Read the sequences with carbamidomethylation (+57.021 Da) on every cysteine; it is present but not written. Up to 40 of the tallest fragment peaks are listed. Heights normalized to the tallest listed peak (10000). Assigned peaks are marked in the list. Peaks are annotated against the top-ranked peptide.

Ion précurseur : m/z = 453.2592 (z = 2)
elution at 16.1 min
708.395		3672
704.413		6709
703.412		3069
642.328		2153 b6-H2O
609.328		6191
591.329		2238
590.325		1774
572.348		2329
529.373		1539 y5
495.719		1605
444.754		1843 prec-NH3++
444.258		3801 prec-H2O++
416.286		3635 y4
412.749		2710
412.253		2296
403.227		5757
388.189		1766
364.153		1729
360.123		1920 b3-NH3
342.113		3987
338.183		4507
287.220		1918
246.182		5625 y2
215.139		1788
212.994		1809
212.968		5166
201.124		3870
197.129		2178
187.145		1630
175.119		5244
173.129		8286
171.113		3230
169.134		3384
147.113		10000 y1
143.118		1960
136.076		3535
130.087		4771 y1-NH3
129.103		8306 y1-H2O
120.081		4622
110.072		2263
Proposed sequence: QTM[+15.9949]IGIVK
Confidence: 99%
Theoretical neutral mass: 904.5052 Da | Error: -1.5 ppm | Explained intensity: 30% | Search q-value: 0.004 | From protein: Collagen alpha-6(VI) chain isoform X1 (LOC100535278, A0AC58H351) | Protein positions: 1413-1420 | Species: Danio rerio | Measured neutral mass: 904.504 Da | Order not shown by the fragments: Q1-M3, G5-I6

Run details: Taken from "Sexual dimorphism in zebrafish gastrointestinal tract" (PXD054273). Biological source: Danio rerio. The sample: material: gastrointestinal tract. The protein sample was treated with trypsin for digestion. The measurements used Q Exactive HF as the mass spectrometer and HCD for fragmentation.